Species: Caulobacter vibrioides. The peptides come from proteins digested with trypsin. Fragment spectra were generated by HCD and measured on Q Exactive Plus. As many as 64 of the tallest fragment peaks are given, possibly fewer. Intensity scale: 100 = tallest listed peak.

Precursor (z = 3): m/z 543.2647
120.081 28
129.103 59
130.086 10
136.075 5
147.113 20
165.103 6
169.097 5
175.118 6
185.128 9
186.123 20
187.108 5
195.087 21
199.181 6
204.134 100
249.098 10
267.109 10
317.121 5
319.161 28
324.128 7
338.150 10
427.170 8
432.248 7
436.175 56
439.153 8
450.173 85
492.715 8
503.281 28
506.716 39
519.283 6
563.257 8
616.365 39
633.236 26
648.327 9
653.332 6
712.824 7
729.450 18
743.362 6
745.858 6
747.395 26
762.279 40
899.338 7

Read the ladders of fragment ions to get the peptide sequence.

The precursor's neutral mass is 1626.772 Da, given m/z 543.2647 and charge 3+.

y series, read from the C-terminus, beginning at water plus a proton (19.018):
y1 147.113: +128.095 = K
y2 204.134: +57.021 = G
y3 319.161: +115.027 = D
y4 432.248: +113.087 = L/I
y5 503.281: +71.033 = A
y6 616.365: +113.084 = L/I
y7 729.450: +113.085 = L/I
Subtracting the last y ion from MH+: 898.33 = an unread stretch

b ladder (N-terminus first), start = proton (1.007):
b2 195.087: +194.080 = possibly G + H
b3 324.128: +129.041 = E
b ion 633.236: +309.108 = an unread stretch
b ion 762.279: +129.043 = E
b ion 899.338: +137.059 = H

Together the steps give <194.080>E<309.108>EHLLALDGK, with each open stretch written as its mass. Leu and Ile weigh the same, so both are written L.

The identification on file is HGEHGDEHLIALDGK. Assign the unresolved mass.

HG weighs 194.080, for the gap of 194.080.
HGD weighs 309.107, for the gap of 309.108.
Total: 1626.775 Da calculated, 1626.772 Da from the precursor.

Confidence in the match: very strong
Ion assignments:
ion	m/z
y1-H2O	129.10
y1-NH3	130.09
y1	147.11
int IA	185.13
y2-H2O	186.12
y2-NH3	187.11
b2	195.09
y2	204.13
int EH-H2O	249.10
int EH	267.11
b6^2	317.12
y3	319.16
b3	324.13
y4	432.25
b8^2	450.17
y5	503.28
b9^2	506.72
b10^2	563.26
y6	616.37
b6	633.24
b13^2	712.82
y7	729.45
y14^2	745.86
b7	762.28
b8	899.34